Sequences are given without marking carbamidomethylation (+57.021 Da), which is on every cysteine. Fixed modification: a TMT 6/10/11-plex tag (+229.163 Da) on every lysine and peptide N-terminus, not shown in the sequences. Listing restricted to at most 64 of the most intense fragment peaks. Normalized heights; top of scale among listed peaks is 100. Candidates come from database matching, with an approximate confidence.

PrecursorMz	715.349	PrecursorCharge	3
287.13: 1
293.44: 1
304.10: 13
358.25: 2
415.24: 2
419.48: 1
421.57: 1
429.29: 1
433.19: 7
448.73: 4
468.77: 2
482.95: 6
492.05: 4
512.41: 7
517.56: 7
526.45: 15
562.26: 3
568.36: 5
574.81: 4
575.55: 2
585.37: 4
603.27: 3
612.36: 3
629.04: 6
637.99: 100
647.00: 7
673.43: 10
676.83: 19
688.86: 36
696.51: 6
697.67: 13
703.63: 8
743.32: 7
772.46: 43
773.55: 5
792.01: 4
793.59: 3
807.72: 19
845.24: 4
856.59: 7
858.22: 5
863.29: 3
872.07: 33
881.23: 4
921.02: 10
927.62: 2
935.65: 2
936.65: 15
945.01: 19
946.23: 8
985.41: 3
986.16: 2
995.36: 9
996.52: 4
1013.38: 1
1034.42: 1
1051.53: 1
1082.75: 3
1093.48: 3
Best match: QARPGPQSPGS[Phospho]PLEEER, confident
Modified residues: phosphorylation on S11
Chemical formula: C84[13C]4H144N26[15N]O33P
Calculated monoisotopic mass: 2143.0262 Da
Share of listed intensity explained: 60%
Bond coverage: 12 of 16
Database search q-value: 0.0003
Observed mass: 2143.025 Da
What each peak is: 304.10 y2, 358.25 b1, 429.29 b2, 433.19 y3, 482.95 b7^2, 526.45 b8^2, 562.26 y4, 568.36 b3-17, 574.81 b9^2, 585.37 b3, 603.27 b10^2, 637.99 b11-98^2, 772.46 y6, 773.55 y6 M+1, 792.01 b13^2, 807.72 b14-98^2, 856.59 b14^2, 872.07 b15-98^2, 921.02 b15^2, 936.65 b16-98^2 or a7, 985.41 b16^2, 995.36 y9-98, 1051.53 b8, 1093.48 y9

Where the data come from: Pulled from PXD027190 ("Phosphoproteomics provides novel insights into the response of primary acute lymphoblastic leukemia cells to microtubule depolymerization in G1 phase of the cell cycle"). Sample origin: Homo sapiens. The study asks which protein expression and phosphorylation changes follow microtubule depolymerization by vincristine in G1-phase primary acute lymphoblastic leukemia cells. Elutriated G1 cells were treated with vehicle or vincristine for 12 h, with or without palbociclib pretreatment to block death induction, in biological triplicate and measured by TMT-multiplexed phosphoproteomics and total proteomics. Recorded for this sample: strain: ALL-5 primary acute lymphoblastic leukemia cells; material: cells (G1 phase, elutriated); health: acute lymphoblastic leukemia; medium: Iscove's Modified Dulbecco's Medium with supplements; extract: phosphopeptide enriched (TiO2 and Fe-NTA). Digestion of the proteins employed trypsin. The instrument used was Orbitrap Fusion Lumos. Fragments were measured at unit resolution, so match them within 0.5 m/z.